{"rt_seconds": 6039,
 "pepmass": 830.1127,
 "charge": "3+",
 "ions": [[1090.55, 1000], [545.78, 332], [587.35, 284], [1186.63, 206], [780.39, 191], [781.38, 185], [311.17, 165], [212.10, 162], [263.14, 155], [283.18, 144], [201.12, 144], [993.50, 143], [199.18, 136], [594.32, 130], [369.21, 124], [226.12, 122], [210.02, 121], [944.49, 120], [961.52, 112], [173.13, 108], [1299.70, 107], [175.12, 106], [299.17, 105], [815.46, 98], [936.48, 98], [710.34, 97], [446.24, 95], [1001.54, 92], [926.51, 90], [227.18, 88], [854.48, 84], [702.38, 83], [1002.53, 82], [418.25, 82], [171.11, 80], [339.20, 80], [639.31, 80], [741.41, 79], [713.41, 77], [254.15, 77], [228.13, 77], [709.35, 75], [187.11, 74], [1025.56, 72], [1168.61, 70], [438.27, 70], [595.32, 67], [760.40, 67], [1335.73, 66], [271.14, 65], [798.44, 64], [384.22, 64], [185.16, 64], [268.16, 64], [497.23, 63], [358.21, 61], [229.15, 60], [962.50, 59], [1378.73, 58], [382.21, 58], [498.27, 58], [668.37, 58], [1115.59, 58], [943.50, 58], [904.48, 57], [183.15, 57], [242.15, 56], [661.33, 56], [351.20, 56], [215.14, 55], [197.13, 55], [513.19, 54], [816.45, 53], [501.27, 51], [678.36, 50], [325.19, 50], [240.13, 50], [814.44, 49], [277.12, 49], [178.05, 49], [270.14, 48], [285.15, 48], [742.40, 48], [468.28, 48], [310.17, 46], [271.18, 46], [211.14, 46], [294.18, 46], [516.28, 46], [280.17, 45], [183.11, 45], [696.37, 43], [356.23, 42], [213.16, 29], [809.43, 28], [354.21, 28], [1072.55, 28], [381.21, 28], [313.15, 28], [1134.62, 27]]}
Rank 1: GLGAFPAVTFPGALVPGGVADAAAAYK
How sure: 99%
Lower-ranked matches: none in contention
Modified residues: none | Theoretical neutral mass: 2487.3162 Da | Cleavages seen: 18 of 26 | Source protein: Elastin (ELN, P15502) | Precursor neutral mass: 2487.316 Da | Order not fixed by the main ion series: G1-L2, P6-V8, P11-G12, G18-V19, Y26-K27
Marked peaks: 171.11 b2 | 212.10 internal PGG | 226.12 internal PGA | 228.13 b3 | 242.15 internal LGA | 254.15 internal VPG | 268.16 internal PAV | 271.18 a4 | 285.15 internal GGVA | 299.17 b4 | 310.17 y2 | 311.17 internal VPGG | 339.20 internal PGAL | 369.21 internal PAVT | 381.21 y3 | 382.21 internal PGGVA | 418.25 a5 | 438.27 internal PGALV | 446.24 b5 | 497.23 internal PGGVAD | 516.28 internal PAVTF | 545.78 y12++ | 594.32 y6 | 595.32 y13++ | 678.36 y15-H2O++ | 709.35 y7 | 713.41 b8 | 780.39 y8 | 814.44 b9 | 936.48 y10 | 943.50 b10-H2O | 961.52 b10 | 993.50 y11 | 1072.55 y12-H2O | 1090.55 y12 | 1115.59 b12 | 1168.61 b13-H2O | 1186.63 b13 | 1299.70 b14

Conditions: Source organism: Homo sapiens. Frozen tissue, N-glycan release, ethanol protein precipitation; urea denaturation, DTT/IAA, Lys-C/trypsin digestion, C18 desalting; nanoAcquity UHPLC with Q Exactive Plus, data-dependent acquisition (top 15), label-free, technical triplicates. Conditions of this sample: material: lung tissue; clinical group: adjacent non-malignant lung tissue; method: nanoLC-MS/MS, Q Exactive Plus, data-dependent, label-free. Fragmentation mode: HCD.